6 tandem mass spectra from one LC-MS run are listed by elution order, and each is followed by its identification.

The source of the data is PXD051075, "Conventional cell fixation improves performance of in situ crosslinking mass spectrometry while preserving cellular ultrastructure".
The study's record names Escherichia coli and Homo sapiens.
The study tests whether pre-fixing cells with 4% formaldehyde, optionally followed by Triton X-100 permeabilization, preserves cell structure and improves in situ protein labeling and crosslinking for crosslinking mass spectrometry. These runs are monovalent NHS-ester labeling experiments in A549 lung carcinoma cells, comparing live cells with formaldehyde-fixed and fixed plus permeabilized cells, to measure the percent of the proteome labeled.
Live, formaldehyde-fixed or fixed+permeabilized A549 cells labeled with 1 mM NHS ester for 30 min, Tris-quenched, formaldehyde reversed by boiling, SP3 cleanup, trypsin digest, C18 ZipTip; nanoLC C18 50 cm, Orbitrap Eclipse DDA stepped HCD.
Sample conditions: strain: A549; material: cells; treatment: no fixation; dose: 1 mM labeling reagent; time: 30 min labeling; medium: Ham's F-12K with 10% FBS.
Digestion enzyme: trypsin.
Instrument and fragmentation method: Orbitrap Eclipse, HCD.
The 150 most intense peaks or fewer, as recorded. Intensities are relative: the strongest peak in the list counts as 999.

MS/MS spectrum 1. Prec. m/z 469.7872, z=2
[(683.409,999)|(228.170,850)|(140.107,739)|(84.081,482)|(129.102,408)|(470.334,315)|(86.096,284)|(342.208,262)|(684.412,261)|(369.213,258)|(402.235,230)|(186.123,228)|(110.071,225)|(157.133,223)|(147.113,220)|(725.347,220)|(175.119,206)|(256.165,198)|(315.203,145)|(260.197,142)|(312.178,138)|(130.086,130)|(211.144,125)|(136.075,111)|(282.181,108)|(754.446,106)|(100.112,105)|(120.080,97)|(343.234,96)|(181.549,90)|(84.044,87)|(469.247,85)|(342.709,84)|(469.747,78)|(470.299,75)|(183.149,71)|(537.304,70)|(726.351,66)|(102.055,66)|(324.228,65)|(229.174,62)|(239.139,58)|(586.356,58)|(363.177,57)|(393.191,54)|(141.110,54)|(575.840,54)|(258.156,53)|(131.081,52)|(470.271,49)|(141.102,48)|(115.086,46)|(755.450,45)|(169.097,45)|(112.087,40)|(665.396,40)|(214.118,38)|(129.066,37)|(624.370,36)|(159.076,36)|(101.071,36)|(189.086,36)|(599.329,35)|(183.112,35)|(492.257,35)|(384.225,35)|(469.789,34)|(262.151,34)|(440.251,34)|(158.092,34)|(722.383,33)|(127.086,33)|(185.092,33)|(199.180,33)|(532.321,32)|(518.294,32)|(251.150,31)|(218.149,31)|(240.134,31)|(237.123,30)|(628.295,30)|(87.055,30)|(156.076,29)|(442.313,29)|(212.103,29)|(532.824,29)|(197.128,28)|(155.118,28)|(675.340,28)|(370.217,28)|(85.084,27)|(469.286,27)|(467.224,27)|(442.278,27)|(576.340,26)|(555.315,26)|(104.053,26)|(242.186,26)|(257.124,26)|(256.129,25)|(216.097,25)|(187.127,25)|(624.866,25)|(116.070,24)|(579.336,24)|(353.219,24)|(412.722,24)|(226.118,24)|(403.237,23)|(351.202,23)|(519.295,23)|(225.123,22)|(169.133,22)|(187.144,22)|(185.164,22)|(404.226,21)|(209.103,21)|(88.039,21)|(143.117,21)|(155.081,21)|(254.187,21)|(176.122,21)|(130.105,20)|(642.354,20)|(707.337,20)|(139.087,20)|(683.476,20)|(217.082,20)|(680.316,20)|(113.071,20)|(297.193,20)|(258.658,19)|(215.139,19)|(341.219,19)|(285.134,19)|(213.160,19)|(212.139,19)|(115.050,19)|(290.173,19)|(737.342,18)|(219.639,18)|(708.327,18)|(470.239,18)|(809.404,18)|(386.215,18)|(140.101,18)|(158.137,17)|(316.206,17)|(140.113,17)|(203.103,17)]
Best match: K(+56.03)APK(+56.03)SPAK (prob. 90%)
PTMs: propionylation on K1 and propionylation on K4; Precursor mass error: +0.2 ppm; Matched intensity: 46%; From protein: Histone H1.4 (H1-4, P10412); Taxon: Homo sapiens; Stretches of unproven order: none
Peak annotations: [(147.11, "y1"), (218.15, "y2"), (315.20, "y3"), (402.24, "y4"), (586.36, "y5"), (683.41, "y6"), (342.21, "y6^2"), (754.45, "y7"), (256.17, "b2"), (353.22, "b3"), (624.37, "b5"), (129.10, "y1-18"), (130.09, "y1-17"), (297.19, "y3-18"), (384.23, "y4-18"), (665.40, "y6-18"), (369.21, "y7-17^2"), (239.14, "b2-17"), (157.13, "a1"), (228.17, "a2"), (469.79, "parent^2"), (256.13, "SPA internal"), (440.25, "APK(+56.03)S internal"), (537.30, "PK(+56.03)SPA internal"), (84.08, "immonium K-17"), (85.08, "immonium K-17 iso1"), (130.11, "y1-18 iso1"), (158.14, "a1 iso1"), (229.17, "a2 iso1"), (316.21, "y3 iso1"), (342.71, "y6^2 iso1"), (403.24, "y4 iso1"), (684.41, "y6 iso1"), (755.45, "y7 iso1")]

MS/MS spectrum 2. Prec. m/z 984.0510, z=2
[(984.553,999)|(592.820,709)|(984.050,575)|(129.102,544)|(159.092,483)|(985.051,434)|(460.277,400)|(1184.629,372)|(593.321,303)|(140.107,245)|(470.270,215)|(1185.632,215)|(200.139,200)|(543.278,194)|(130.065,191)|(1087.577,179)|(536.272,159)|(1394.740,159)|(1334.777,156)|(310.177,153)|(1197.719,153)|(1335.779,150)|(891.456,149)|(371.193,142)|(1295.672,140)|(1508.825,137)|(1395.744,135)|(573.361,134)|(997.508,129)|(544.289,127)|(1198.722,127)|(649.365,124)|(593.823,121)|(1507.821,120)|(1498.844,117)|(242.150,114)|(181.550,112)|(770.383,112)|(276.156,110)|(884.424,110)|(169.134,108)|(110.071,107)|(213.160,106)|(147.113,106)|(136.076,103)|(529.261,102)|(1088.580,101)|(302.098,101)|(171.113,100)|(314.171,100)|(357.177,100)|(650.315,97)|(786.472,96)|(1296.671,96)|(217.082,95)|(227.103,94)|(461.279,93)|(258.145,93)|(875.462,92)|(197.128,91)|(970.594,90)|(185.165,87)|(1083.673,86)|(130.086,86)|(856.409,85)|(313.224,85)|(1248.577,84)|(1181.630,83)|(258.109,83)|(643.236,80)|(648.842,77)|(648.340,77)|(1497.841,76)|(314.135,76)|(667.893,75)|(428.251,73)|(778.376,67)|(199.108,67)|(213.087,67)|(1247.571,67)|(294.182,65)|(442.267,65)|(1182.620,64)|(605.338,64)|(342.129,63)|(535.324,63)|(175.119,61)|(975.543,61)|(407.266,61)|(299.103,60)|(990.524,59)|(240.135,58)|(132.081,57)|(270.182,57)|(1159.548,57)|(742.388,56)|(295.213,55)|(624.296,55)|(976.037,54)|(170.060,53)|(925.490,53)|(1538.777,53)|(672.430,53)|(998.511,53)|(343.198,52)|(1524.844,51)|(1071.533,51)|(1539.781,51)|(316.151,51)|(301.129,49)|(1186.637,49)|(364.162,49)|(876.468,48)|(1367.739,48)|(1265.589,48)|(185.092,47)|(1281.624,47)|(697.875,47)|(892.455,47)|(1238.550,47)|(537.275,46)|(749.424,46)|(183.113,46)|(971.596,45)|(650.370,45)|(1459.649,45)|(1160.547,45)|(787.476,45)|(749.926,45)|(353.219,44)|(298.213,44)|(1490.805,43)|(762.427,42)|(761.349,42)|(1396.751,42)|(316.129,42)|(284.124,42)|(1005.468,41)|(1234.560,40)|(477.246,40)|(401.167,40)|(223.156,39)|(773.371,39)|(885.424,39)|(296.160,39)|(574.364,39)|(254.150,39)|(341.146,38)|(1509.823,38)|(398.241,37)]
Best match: IGAEVYHNLK(+56.03)NVIK(+56.03)EK (prob. 90%)
PTMs: propionylation on K10 and propionylation on K14; Precursor mass error: -0.7 ppm; Matched intensity: 47%; From protein: Alpha-enolase (ENO1, P06733); Taxon: Homo sapiens; Stretches of unproven order: I1-G2
Peak annotations: [(147.11, "y1"), (276.16, "y2"), (460.28, "y3"), (573.36, "y4"), (672.43, "y5"), (786.47, "y6"), (970.59, "y7"), (1083.67, "y8"), (1197.72, "y9"), (1334.78, "y10"), (667.89, "y10^2"), (1497.84, "y11"), (749.42, "y11^2"), (171.11, "b2"), (242.15, "b3"), (371.19, "b4"), (770.38, "b7"), (884.42, "b8"), (997.51, "b9"), (1181.63, "b10"), (1295.67, "b11"), (648.34, "b11^2"), (1394.74, "b12"), (697.88, "b12^2"), (1507.82, "b13"), (129.10, "y1-18"), (130.09, "y1-17"), (258.15, "y2-18"), (442.27, "y3-18"), (1490.81, "b13-17"), (343.20, "a4"), (742.39, "a7"), (975.54, "parent-17^2"), (984.05, "parent^2"), (258.11, "GAE internal"), (357.18, "GAEV internal"), (398.24, "K(+56.03)NV internal"), (110.07, "immonium H"), (136.08, "immonium Y"), (461.28, "y3 iso1"), (574.36, "y4 iso1"), (648.84, "b11^2 iso1"), (749.93, "y11^2 iso1"), (787.48, "y6 iso1"), (885.42, "b8 iso1"), (971.60, "y7 iso1"), (976.04, "parent-17^2 iso1"), (984.55, "parent^2 iso1"), (985.05, "parent^2 iso2"), (998.51, "b9 iso1"), (1198.72, "y9 iso1"), (1296.67, "b11 iso1"), (1335.78, "y10 iso1"), (1395.74, "b12 iso1"), (1396.75, "b12 iso2"), (1498.84, "y11 iso1"), (1508.83, "b13 iso1"), (1509.82, "b13 iso2")]

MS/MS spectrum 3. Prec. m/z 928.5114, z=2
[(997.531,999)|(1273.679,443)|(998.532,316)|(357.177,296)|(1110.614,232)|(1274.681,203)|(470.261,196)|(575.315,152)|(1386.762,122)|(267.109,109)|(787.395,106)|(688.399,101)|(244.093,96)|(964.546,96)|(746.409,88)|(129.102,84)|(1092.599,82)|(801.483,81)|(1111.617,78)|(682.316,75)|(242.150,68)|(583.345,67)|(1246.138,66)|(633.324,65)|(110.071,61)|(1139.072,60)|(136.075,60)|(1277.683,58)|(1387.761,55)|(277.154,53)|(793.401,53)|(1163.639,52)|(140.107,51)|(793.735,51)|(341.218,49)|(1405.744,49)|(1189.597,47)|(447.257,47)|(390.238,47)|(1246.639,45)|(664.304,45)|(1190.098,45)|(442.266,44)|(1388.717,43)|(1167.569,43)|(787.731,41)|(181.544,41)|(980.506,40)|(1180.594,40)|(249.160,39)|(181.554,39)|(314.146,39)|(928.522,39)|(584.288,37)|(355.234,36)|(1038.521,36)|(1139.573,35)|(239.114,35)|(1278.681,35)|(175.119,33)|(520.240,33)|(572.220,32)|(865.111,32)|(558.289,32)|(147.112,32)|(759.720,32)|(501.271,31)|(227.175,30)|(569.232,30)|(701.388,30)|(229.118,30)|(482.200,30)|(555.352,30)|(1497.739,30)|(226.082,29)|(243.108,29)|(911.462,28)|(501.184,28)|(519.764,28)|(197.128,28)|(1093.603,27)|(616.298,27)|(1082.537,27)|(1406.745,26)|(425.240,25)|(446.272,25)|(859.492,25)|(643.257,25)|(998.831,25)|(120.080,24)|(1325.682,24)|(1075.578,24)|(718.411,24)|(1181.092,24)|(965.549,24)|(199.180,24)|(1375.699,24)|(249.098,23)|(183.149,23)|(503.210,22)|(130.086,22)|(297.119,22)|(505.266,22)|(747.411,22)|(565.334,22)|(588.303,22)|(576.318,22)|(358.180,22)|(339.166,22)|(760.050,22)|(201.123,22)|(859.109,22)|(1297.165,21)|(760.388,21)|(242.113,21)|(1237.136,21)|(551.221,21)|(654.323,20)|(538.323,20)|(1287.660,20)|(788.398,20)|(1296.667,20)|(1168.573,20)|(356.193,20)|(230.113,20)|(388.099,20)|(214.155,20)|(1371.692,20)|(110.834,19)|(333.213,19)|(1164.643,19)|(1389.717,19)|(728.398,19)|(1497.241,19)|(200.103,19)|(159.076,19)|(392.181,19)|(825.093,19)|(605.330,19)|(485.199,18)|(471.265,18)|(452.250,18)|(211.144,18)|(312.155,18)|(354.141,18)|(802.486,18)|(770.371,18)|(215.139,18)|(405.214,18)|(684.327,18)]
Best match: LDQLIYIPLPDEK(+56.03)SR (prob. 90%)
PTMs: propionylation on K13; Precursor mass error: -0.5 ppm; Matched intensity: 57%; From protein: Transitional endoplasmic reticulum ATPase (VCP, P55072); Taxon: Homo sapiens; Stretches of unproven order: L1-D2, P8-L9, P10-D11, K13-S14
Peak annotations: [(175.12, "y1"), (446.27, "y3"), (575.32, "y4"), (787.40, "y6"), (997.53, "y8"), (1110.61, "y9"), (1273.68, "y10"), (1386.76, "y11"), (229.12, "b2"), (357.18, "b3"), (470.26, "b4"), (583.35, "b5"), (746.41, "b6"), (859.49, "b7"), (558.29, "y4-17"), (770.37, "y6-17"), (980.51, "y8-17"), (1092.60, "y9-18"), (339.17, "b3-18"), (452.25, "b4-18"), (565.33, "b5-18"), (728.40, "b6-18"), (201.12, "a2"), (442.27, "a4"), (555.35, "a5"), (718.41, "a6"), (183.15, "IP-28 internal"), (199.18, "LI-28 internal"), (211.14, "IP internal"), (214.16, "QL-28 internal"), (227.18, "LI internal"), (242.15, "QL internal"), (244.09, "DQ internal"), (249.16, "IY-28 internal"), (277.15, "IY internal"), (355.23, "QLI internal"), (390.24, "LIY internal"), (136.08, "immonium Y"), (358.18, "b3 iso1"), (471.27, "b4 iso1"), (576.32, "y4 iso1"), (747.41, "b6 iso1"), (788.40, "y6 iso1"), (998.53, "y8 iso1"), (1093.60, "y9-18 iso1"), (1111.62, "y9 iso1"), (1274.68, "y10 iso1"), (1387.76, "y11 iso1")]

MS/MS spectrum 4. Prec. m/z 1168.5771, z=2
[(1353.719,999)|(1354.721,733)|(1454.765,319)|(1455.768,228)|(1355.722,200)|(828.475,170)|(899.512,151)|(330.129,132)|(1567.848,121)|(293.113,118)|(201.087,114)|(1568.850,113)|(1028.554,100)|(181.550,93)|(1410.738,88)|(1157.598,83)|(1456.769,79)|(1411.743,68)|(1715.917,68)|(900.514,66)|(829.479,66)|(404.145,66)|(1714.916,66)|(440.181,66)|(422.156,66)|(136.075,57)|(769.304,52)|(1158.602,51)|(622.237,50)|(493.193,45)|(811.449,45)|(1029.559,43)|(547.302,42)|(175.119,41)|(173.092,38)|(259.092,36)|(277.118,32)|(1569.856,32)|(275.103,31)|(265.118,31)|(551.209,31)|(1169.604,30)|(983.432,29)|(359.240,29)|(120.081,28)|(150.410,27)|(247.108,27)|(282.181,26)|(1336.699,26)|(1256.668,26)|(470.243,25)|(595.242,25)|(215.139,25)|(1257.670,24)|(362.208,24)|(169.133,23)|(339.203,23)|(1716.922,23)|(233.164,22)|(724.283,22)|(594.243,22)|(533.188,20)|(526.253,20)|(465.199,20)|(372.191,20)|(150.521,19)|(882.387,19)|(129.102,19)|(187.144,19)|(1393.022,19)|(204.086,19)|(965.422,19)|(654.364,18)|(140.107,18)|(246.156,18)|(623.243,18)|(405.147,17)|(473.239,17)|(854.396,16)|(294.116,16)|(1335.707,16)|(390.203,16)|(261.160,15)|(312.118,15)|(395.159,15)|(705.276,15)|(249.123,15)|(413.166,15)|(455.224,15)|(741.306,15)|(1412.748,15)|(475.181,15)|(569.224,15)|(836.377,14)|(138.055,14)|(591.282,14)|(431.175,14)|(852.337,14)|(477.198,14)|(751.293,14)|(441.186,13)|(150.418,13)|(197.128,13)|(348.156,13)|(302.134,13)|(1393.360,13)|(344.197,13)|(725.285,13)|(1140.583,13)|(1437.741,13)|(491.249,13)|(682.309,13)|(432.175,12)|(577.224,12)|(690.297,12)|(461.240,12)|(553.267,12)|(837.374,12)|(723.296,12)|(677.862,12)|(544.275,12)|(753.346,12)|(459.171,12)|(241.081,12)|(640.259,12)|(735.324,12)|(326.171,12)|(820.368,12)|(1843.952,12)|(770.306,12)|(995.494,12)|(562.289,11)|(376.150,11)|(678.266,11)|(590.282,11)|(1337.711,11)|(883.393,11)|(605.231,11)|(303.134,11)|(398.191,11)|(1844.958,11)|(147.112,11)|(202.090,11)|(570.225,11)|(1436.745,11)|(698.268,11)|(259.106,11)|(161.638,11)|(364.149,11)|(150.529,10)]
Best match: AEEYEFLTPVEEAPK(+56.03)GMLAR (prob. 90%)
PTMs: propionylation on K15; Precursor mass error: -0.4 ppm; Matched intensity: 84%; From protein: Rho GDP-dissociation inhibitor 1 (ARHGDIA, P52565); Taxon: Homo sapiens; Stretches of unproven order: A1-E2, P14-K15, G16-M17
Peak annotations: [(175.12, "y1"), (246.16, "y2"), (359.24, "y3"), (547.30, "y5"), (828.48, "y7"), (899.51, "y8"), (1028.55, "y9"), (1157.60, "y10"), (1256.67, "y11"), (1353.72, "y12"), (1454.77, "y13"), (1567.85, "y14"), (1714.92, "y15"), (1843.95, "y16"), (201.09, "b2"), (330.13, "b3"), (493.19, "b4"), (622.24, "b5"), (769.30, "b6"), (882.39, "b7"), (983.43, "b8"), (811.45, "y7-17"), (1335.71, "y12-18"), (1336.70, "y12-17"), (1436.75, "y13-18"), (1437.74, "y13-17"), (995.49, "y17-17^2"), (312.12, "b3-18"), (475.18, "b4-18"), (751.29, "b6-18"), (965.42, "b8-18"), (173.09, "a2"), (302.13, "a3"), (465.20, "a4"), (594.24, "a5"), (741.31, "a6"), (854.40, "a7"), (169.13, "PV-28 internal"), (187.14, "LT-28 internal"), (197.13, "PV internal"), (215.14, "LT internal"), (233.16, "FL-28 internal"), (241.08, "EE-18 internal"), (249.12, "EF-28 internal"), (259.09, "EE internal"), (259.11, "EF-18 internal"), (261.16, "FL internal"), (265.12, "EY-28 internal"), (275.10, "EY-18 internal"), (277.12, "EF internal"), (282.18, "PK(+56.03) internal"), (293.11, "EY internal"), (326.17, "PVE internal"), (339.20, "PK(+56.03)G internal"), (344.20, "FLT-18 internal"), (362.21, "FLT internal"), (372.19, "EFL-18 internal"), (390.20, "EFL internal"), (404.15, "EEY-18 internal"), (422.16, "EEY internal"), (440.18, "YEF internal"), (470.24, "PK(+56.03)GM internal"), (491.25, "EFLT internal"), (526.25, "PVEEA internal"), (553.27, "YEFL internal"), (569.22, "EYEF internal"), (654.36, "PK(+56.03)GMLA internal"), (120.08, "immonium F"), (136.08, "immonium Y"), (202.09, "b2 iso1"), (294.12, "EY internal iso1"), (405.15, "EEY-18 internal iso1"), (441.19, "YEF internal iso1"), (570.23, "EYEF internal iso1"), (623.24, "b5 iso1"), (770.31, "b6 iso1"), (829.48, "y7 iso1"), (883.39, "b7 iso1"), (900.51, "y8 iso1"), (1029.56, "y9 iso1"), (1158.60, "y10 iso1"), (1257.67, "y11 iso1"), (1337.71, "y12-17 iso1"), (1354.72, "y12 iso1"), (1355.72, "y12 iso2"), (1455.77, "y13 iso1"), (1456.77, "y13 iso2"), (1568.85, "y14 iso1"), (1569.86, "y14 iso2"), (1715.92, "y15 iso1"), (1716.92, "y15 iso2"), (1844.96, "y16 iso1")]

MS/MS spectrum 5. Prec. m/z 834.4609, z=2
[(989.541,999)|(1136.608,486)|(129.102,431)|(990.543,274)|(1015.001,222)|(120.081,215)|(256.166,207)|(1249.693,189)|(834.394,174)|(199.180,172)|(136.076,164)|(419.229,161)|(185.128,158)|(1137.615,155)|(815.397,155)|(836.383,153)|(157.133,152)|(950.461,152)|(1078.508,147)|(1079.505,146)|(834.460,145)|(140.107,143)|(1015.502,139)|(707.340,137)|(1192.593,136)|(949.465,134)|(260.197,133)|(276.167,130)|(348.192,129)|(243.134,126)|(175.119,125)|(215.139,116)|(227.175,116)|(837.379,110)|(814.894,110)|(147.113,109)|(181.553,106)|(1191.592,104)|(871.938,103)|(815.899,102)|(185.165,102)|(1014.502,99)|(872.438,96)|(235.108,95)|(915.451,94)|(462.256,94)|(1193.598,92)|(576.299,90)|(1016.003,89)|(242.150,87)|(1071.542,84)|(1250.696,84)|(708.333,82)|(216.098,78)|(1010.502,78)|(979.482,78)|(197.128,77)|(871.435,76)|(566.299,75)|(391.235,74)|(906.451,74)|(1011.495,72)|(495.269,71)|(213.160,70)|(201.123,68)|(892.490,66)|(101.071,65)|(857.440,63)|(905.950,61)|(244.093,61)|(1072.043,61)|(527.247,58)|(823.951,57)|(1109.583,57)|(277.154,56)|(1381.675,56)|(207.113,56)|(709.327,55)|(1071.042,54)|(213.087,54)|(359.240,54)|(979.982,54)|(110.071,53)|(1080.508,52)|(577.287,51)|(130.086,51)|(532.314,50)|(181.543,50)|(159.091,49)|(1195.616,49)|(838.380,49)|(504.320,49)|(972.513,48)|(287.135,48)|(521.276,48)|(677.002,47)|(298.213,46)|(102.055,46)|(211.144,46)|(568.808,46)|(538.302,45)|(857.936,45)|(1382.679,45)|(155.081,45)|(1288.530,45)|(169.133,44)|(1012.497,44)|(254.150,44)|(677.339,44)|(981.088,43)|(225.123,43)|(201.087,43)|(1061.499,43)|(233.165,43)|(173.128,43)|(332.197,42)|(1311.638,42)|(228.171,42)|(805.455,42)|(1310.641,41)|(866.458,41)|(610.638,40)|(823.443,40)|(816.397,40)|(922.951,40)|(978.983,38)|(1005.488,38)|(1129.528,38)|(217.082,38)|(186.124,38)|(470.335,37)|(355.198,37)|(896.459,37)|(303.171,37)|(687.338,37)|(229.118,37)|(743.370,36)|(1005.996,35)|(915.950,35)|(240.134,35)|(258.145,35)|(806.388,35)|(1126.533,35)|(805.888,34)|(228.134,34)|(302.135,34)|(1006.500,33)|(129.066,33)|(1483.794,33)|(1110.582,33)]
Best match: AIAYLFPSGLFEK(+56.03)R (prob. 90%)
PTMs: propionylation on K13; Precursor mass error: -0.6 ppm; Matched intensity: 33%; From protein: Small ribosomal subunit protein uS9m (MRPS9, P82933); Taxon: Homo sapiens; Stretches of unproven order: A1-I2, G9-E12
Peak annotations: [(175.12, "y1"), (359.24, "y2"), (805.46, "y6"), (892.49, "y7"), (989.54, "y8"), (495.27, "y8^2"), (1136.61, "y9"), (568.81, "y9^2"), (1249.69, "y10"), (1483.79, "y12"), (185.13, "b2"), (256.17, "b3"), (419.23, "b4"), (532.31, "b5"), (972.51, "y8-17"), (157.13, "a2"), (228.17, "a3"), (391.24, "a4"), (504.32, "a5"), (834.46, "parent^2"), (240.13, "SGL-18 internal"), (258.15, "SGL internal"), (348.19, "IAY internal"), (355.20, "PSGL internal"), (521.28, "YLFP internal"), (102.06, "immonium E"), (120.08, "immonium F"), (136.08, "immonium Y"), (990.54, "y8 iso1"), (1137.62, "y9 iso1"), (1250.70, "y10 iso1")]

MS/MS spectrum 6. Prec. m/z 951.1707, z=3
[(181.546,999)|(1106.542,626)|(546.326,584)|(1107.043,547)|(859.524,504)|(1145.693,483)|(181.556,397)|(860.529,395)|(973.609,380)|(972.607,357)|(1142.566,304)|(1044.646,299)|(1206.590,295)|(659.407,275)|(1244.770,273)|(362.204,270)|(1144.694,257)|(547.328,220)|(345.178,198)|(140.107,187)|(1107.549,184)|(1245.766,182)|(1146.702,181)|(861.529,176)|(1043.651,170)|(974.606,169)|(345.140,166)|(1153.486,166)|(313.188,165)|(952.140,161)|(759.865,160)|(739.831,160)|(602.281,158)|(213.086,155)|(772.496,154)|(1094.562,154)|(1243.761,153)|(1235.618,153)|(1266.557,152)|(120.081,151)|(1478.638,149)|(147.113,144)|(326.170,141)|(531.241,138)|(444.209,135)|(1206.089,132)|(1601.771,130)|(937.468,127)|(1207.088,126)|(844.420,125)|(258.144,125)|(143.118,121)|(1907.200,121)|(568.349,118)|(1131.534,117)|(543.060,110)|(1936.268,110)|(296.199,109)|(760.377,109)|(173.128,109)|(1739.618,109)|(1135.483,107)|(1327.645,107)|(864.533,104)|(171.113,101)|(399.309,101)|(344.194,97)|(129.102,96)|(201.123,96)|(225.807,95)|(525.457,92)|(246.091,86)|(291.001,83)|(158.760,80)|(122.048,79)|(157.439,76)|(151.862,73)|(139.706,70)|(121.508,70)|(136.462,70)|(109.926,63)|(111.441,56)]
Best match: AVSDASAGDYGSAIETLVTAISLIK(+56.03)QSK (prob. 90%)
PTMs: propionylation on K25; Precursor mass error: +1.4 ppm; Matched intensity: 36%; From protein: Cleavage and polyadenylation specificity factor subunit 6 (CPSF6, Q16630); Taxon: Homo sapiens; Stretches of unproven order: A1-V2, D4-A5, G8-L17, Q26-S27
Peak annotations: [(147.11, "y1"), (362.20, "y3"), (546.33, "y4"), (659.41, "y5"), (772.50, "y6"), (859.52, "y7"), (972.61, "y8"), (1043.65, "y9"), (1144.69, "y10"), (1243.76, "y11"), (171.11, "b2"), (258.14, "b3"), (444.21, "b5"), (531.24, "b6"), (602.28, "b7"), (129.10, "y1-18"), (344.19, "y3-18"), (345.18, "y3-17"), (143.12, "a2"), (345.14, "DASA internal"), (547.33, "y4 iso1"), (860.53, "y7 iso1"), (861.53, "y7 iso2"), (973.61, "y8 iso1"), (974.61, "y8 iso2")]